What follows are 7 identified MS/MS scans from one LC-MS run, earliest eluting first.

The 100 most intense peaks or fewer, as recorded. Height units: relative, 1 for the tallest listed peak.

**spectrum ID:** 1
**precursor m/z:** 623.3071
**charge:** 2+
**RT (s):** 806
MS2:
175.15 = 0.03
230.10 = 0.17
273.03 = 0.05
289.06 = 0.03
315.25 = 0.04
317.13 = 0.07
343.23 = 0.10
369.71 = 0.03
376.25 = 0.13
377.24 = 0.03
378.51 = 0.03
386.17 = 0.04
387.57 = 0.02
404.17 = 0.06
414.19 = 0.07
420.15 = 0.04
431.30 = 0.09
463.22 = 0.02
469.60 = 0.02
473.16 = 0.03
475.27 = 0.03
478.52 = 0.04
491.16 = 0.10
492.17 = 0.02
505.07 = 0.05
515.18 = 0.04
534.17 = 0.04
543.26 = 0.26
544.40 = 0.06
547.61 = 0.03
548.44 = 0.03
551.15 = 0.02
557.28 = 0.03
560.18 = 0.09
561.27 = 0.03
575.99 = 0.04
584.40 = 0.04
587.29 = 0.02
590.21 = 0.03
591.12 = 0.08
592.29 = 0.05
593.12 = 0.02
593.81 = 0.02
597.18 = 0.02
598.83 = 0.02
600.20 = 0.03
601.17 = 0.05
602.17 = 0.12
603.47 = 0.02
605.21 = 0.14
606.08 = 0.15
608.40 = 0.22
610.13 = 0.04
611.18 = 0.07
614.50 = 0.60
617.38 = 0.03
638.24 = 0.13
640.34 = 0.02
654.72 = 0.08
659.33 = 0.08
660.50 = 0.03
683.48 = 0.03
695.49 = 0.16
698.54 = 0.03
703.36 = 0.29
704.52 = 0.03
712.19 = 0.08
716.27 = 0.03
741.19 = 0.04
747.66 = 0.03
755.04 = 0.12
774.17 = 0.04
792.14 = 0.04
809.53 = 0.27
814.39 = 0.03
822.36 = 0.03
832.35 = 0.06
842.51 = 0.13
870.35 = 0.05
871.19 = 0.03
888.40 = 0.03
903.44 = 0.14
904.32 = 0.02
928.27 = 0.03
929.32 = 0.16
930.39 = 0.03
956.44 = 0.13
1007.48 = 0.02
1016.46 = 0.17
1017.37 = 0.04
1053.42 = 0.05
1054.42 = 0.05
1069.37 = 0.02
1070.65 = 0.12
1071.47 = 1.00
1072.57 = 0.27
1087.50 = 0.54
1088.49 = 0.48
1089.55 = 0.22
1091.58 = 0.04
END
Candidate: [+229.1629]-SSSFGNFDR (0.99)
Calculated monoisotopic mass: 1244.5989 Da; Source protein: SAM domain-containing protein SAMSN-1 (SAMSN1, Q9NSI8); Taxon: Homo sapiens; Order not shown by the fragments: none
Fragment annotation:
175.15,y1
317.13,b1
376.25,a2
386.17,b2-H2O
404.17,b2
420.15,y3-NH3
463.22,a3
473.16,b3-H2O
491.16,b3
492.17,b3 isotope
534.17,y4-NH3
551.15,y4
590.21,y5-H2O
608.40,y5
614.50,p-H2O++
638.24,b4
695.49,b5
809.53,b6
842.51,y7
929.32,y8
930.39,y8 isotope
956.44,b7
1053.42,b8-H2O
1071.47,b8
1072.57,b8 isotope

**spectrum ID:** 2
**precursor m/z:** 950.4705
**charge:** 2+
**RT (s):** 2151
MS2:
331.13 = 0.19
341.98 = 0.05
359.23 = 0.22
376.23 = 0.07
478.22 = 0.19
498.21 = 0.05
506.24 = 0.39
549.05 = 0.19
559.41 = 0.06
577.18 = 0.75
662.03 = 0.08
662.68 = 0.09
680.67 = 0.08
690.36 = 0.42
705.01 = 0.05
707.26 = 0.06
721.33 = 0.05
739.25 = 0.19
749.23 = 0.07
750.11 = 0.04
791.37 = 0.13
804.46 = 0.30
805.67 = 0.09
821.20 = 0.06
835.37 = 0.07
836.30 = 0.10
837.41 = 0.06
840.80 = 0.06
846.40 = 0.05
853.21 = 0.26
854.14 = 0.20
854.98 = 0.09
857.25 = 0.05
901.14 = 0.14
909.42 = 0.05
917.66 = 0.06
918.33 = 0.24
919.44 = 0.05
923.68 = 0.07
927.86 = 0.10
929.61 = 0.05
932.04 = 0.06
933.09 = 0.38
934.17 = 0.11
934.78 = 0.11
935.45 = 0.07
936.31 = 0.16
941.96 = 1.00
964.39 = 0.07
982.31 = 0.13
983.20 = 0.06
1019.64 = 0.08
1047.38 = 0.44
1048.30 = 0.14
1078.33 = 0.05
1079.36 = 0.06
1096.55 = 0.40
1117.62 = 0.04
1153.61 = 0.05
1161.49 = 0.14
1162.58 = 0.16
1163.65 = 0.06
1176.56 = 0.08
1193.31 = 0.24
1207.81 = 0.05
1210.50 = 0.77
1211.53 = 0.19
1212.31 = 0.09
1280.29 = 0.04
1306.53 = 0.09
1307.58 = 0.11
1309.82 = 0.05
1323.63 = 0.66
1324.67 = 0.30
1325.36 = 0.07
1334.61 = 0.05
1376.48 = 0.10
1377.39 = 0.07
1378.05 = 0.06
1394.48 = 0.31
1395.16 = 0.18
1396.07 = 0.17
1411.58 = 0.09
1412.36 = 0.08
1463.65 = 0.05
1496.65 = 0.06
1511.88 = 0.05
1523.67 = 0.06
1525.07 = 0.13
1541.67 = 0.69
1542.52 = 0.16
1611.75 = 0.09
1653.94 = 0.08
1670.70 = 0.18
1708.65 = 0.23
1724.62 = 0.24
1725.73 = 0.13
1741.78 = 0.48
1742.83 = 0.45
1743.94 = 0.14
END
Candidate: [+229.1629]-EFALNNENYSLSNR (0.99)
Calculated monoisotopic mass: 1898.9325 Da; Source protein: Leucine zipper protein 1 (LUZP1, Q86V48); Taxon: Homo sapiens; Order not shown by the fragments: Y9-S10, N13-R14
Fragment annotation:
331.13,a1
359.23,b1
376.23,y3
478.22,a2
506.24,b2
549.05,y9++ or a3
577.18,b3
690.36,b4
721.33,y6-H2O
739.25,y6
804.46,b5
835.37,y7-H2O
836.30,y7-NH3
837.41,y7-NH3 isotope
853.21,y7
918.33,b6
919.44,b6 isotope
964.39,y8-H2O
982.31,y8
983.20,y8 isotope
1047.38,b7
1048.30,b7 isotope
1078.33,y9-H2O
1079.36,y9-NH3
1096.55,y9
1161.49,b8
1210.50,y10
1211.53,y10 isotope
1306.53,b9-H2O or y11-NH3
1307.58,b9-NH3
1323.63,y11
1394.48,y12
1411.58,b10
1496.65,a11
1523.67,y13-H2O
1541.67,y13
1542.52,y13 isotope
1611.75,b12
1708.65,b13-NH3

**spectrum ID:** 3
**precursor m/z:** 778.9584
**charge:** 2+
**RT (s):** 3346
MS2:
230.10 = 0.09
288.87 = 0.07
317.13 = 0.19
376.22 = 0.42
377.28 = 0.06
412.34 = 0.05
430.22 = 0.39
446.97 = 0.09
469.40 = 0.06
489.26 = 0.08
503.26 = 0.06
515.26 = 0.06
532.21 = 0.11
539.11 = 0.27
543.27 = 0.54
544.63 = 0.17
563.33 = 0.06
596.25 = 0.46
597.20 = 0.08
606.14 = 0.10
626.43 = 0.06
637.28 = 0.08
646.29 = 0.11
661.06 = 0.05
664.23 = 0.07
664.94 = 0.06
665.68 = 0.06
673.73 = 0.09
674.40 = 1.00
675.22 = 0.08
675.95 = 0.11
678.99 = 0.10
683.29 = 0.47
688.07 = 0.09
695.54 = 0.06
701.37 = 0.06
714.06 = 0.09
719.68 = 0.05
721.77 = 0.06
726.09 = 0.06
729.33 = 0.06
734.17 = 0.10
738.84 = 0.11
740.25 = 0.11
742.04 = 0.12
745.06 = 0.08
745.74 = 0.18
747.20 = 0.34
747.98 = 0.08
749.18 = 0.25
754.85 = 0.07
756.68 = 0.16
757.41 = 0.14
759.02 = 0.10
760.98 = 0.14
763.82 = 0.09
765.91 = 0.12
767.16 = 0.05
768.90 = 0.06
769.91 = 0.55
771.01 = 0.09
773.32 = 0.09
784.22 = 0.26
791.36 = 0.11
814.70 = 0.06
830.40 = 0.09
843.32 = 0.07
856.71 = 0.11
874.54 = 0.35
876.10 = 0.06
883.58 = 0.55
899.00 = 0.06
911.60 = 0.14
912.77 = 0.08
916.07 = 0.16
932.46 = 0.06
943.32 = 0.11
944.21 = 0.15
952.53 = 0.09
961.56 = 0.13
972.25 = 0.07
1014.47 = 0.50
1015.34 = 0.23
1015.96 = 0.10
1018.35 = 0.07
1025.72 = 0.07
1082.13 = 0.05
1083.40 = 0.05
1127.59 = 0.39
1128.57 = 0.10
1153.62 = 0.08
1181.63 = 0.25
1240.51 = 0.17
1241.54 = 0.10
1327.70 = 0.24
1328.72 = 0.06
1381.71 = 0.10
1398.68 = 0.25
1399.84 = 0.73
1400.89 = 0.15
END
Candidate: [+229.1629]-SLLMVTSGYK[+229.1629] (0.99)
Calculated monoisotopic mass: 1555.9049 Da; Source protein: Protein EFR3 homolog A (EFR3A, Q14156); Taxon: Homo sapiens; Order not shown by the fragments: G8-Y9
Fragment annotation:
317.13,b1
376.22,y1
377.28,y1 isotope
412.34,b2-H2O
430.22,b2
515.26,a3
543.27,b3
596.25,y3
597.20,y3 isotope
646.29,a4
674.40,b4
675.22,b4 isotope
683.29,y4
769.91,p-H2O++
773.32,b5
874.54,b6
883.58,y6
961.56,b7
1014.47,y7
1015.34,y7 isotope
1127.59,y8
1128.57,y8 isotope
1153.62,a9
1181.63,b9
1240.51,y9
1241.54,y9 isotope

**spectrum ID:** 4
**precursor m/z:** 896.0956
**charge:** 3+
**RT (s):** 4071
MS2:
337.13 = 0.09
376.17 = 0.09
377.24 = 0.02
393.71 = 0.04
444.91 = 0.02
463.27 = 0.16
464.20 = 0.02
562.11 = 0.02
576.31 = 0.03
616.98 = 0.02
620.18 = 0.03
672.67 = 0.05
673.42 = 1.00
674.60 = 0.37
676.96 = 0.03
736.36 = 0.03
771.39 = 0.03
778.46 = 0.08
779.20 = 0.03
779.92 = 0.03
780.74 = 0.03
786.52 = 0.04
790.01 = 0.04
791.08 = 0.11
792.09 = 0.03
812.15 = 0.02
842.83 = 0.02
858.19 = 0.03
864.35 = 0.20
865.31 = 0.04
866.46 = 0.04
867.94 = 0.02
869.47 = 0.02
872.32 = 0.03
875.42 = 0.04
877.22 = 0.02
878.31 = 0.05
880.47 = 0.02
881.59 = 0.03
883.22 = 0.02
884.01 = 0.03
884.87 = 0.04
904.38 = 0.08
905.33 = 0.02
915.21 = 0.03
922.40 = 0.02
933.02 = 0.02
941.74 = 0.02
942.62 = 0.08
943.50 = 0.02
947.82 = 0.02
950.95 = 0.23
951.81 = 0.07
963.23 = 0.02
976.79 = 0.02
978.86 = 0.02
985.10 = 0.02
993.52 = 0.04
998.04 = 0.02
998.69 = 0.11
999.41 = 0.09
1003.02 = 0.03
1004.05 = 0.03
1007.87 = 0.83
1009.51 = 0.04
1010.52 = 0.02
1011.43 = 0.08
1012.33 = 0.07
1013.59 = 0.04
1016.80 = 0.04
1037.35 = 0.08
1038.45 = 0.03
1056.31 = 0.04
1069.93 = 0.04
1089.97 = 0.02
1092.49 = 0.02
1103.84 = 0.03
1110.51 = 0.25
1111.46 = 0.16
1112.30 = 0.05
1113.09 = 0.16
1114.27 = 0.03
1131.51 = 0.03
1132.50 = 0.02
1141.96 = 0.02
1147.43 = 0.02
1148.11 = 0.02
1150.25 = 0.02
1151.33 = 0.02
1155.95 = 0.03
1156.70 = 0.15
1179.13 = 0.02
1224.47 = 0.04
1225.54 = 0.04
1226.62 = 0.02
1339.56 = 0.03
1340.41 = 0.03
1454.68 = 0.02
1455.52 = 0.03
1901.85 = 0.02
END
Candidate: [+229.1629]-GGEFDEFVNDDTDDDLPISK[+229.1629] (0.99)
Calculated monoisotopic mass: 2685.2699 Da; Source protein: RNA polymerase-associated protein CTR9 homolog (CTR9, Q6PD62); Taxon: Homo sapiens; Order not shown by the fragments: G1-E6
Fragment annotation:
337.13,y4++
376.17,y1
377.24,y1 isotope
393.71,y5++
463.27,y2
464.20,y2 isotope
576.31,y3
673.42,y4
778.46,b12++
786.52,y5
864.35,b6
865.31,b6 isotope
950.95,b15++
993.52,b7-H2O
998.69,b16-H2O++ or y7-H2O
1007.87,b16++
1011.43,b7
1092.49,b8-H2O
1110.51,b8
1111.46,b8 isotope
1131.51,y8
1132.50,y8 isotope
1155.95,b19++
1224.47,b9
1339.56,b10
1340.41,b10 isotope
1454.68,b11

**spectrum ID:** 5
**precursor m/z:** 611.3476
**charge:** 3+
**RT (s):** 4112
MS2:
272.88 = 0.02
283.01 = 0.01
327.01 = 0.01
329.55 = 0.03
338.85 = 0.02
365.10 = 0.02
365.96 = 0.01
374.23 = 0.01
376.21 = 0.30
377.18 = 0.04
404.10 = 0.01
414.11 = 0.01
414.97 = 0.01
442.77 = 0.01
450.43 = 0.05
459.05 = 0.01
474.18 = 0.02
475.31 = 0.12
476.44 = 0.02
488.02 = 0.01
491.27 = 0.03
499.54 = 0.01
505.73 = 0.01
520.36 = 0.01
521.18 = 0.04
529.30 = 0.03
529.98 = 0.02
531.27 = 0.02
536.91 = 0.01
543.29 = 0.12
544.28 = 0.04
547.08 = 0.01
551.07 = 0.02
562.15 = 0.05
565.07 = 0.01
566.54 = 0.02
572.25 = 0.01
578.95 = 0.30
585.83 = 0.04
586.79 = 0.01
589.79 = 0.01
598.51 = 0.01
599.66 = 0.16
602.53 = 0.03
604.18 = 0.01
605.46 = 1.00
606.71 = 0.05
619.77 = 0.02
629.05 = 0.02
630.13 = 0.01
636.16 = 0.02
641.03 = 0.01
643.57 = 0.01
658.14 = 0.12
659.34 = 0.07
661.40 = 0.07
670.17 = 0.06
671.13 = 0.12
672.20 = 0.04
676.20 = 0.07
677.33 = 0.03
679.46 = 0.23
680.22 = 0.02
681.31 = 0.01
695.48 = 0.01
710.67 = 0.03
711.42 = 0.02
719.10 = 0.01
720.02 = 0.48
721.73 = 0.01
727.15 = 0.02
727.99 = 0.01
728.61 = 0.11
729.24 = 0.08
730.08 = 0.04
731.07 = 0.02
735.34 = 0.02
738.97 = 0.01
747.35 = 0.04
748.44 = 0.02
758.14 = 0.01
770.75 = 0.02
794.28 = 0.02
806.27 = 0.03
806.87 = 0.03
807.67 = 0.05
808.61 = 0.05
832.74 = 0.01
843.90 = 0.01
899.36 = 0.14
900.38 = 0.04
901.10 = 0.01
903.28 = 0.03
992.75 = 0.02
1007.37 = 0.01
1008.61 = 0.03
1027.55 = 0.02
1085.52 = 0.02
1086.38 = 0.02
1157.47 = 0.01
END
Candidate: [+229.1629]-AQLVEEWANSVK[+229.1629] (0.99)
Calculated monoisotopic mass: 1831.0245 Da; Source protein: Neuroserpin (SERPINI1, Q99574); Taxon: Homo sapiens; Order not shown by the fragments: A1-E6
Fragment annotation:
376.21,y1
377.18,y1 isotope
475.31,y2
476.44,y2 isotope
543.29,b7++
562.15,y3
578.95,b8++
605.46,p-H2O+++
658.14,y4-H2O
676.20,y4
677.33,y4 isotope
679.46,b10++
720.02,b11-H2O++
728.61,b11++
747.35,y5
748.44,y5 isotope
899.36,b6
900.38,b6 isotope
1085.52,b7
1086.38,b7 isotope

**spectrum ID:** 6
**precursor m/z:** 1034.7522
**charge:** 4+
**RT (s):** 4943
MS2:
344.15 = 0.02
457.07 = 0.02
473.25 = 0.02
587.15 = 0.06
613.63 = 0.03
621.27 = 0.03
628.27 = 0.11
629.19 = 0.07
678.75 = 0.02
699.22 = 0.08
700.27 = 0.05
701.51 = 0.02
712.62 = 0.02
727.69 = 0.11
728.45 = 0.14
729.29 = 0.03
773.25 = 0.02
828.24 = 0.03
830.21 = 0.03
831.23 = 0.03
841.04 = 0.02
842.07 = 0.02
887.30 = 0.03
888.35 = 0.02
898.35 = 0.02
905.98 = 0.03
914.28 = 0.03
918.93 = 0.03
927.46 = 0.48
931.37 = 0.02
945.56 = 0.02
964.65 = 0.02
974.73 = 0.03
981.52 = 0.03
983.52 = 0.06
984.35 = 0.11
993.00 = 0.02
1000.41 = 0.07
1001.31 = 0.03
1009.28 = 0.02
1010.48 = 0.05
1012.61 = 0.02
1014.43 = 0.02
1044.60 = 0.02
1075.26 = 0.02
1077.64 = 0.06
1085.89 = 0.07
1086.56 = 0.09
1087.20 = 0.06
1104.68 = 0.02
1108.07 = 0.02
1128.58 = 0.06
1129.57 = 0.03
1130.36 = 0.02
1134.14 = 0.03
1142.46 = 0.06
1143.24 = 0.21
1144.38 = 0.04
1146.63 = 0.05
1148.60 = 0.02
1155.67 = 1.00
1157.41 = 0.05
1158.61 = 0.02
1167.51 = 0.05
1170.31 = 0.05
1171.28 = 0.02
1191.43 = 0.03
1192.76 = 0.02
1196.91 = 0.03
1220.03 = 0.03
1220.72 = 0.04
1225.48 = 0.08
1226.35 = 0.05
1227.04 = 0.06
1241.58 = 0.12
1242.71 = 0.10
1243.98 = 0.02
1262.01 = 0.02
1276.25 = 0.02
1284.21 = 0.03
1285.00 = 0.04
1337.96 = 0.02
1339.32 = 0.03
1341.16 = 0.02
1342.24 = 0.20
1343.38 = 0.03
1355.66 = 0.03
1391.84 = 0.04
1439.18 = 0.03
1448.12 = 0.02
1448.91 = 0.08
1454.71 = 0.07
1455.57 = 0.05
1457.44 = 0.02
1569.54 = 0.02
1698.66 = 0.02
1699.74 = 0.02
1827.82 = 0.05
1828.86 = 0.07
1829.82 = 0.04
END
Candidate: [+229.1629]-VEEADGGLQINVDEEPFVLPPAGEMEQDAQAPDLQR (0.90)
Calculated monoisotopic mass: 4134.9895 Da; Source protein: 28S rRNA (cytosine(4447)-C(5))-methyltransferase (NOP2, P46087); Taxon: Homo sapiens; Order not shown by the fragments: V1-D5, P16-Q30, P32-R36
Fragment annotation:
628.27,y5
699.22,y6
727.69,b12++
773.25,b5
887.30,b7
888.35,b7 isotope
1000.41,b8
1001.31,b8 isotope
1128.58,b9
1129.57,b9 isotope
1241.58,b10
1242.71,b10 isotope
1284.21,y23++
1355.66,b11
1448.12,y26++
1454.71,b12
1455.57,b12 isotope
1827.82,b15

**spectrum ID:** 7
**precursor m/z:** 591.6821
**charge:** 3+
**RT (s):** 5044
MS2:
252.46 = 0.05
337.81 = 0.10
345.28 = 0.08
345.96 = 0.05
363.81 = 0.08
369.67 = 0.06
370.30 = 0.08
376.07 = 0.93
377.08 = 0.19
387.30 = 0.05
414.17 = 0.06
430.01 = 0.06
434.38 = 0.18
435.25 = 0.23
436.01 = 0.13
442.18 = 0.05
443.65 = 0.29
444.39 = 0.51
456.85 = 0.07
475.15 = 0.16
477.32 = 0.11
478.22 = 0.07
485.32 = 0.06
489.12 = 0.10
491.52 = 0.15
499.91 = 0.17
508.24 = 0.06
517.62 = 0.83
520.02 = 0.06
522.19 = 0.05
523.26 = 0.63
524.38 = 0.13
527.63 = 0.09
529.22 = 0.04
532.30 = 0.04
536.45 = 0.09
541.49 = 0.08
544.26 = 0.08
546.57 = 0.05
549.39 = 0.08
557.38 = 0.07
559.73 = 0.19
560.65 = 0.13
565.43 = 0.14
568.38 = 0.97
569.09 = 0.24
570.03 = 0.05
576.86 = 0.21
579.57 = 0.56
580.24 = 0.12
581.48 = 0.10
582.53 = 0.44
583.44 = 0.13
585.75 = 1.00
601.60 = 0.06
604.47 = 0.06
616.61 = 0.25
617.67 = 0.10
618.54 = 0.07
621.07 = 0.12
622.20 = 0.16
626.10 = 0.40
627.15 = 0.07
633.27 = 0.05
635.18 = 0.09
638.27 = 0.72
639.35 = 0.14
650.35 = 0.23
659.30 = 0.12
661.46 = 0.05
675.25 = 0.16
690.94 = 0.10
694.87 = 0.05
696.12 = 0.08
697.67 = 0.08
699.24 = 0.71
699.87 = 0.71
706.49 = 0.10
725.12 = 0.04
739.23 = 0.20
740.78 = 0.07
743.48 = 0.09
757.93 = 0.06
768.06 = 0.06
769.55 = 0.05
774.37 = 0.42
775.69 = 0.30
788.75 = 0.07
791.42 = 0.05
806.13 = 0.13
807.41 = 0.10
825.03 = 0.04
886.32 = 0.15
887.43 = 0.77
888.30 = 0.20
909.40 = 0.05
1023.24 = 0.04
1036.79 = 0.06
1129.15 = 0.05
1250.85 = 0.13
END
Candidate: [+229.1629]-LGFQVIFTDFK[+229.1629] (0.99)
Calculated monoisotopic mass: 1772.0278 Da; Source protein: TATA box-binding protein-like 1 (TBPL1, P62380); Taxon: Homo sapiens; Order not shown by the fragments: L1-Q4
Fragment annotation:
376.07,y1
377.08,y1 isotope
443.65,y5++
444.39,b6++
517.62,b7++
523.26,y2
524.38,y2 isotope
529.22,b3-H2O
568.38,b8++
585.75,p-H2O+++
626.10,b9++
638.27,y3
639.35,y3 isotope
675.25,b4
699.87,b10++
739.23,y4
774.37,b5
886.32,y5
887.43,b6
888.30,b6 isotope

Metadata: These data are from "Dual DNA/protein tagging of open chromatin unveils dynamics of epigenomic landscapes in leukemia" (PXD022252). Source species: Homo sapiens. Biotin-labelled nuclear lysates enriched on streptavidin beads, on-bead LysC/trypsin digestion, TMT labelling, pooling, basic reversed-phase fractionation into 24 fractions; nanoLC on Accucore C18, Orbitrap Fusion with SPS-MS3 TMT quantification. Sample conditions: material: nuclear lysate; extract: streptavidin enrichment of biotin-tagged chromatin proteins. Enzymatic digestion was performed using trypsin. Setup: LTQ Orbitrap, CID. Low-resolution MS/MS; allow 0.5 m/z on fragment masses.